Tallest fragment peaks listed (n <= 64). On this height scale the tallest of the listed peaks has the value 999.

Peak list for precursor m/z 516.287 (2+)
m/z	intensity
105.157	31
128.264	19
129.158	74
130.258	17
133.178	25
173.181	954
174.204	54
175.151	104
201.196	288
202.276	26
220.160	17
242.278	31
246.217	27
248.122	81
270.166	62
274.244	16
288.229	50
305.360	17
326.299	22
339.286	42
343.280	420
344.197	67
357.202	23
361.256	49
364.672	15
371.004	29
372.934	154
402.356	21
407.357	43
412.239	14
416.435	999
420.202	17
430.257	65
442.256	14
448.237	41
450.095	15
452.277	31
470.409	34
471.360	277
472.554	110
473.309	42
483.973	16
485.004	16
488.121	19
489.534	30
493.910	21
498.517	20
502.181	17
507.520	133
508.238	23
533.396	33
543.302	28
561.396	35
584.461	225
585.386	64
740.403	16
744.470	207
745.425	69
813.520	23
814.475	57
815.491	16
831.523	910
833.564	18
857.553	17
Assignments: no ion series assigned
Rank 1: SISC[Carbamidomethyl]LKPAR
How sure: 60%
Precursor neutral mass: 1030.559 Da

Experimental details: The sample: run type: standard. Fragmentation method: HCD. No biological sample was used; the peptides were synthesised.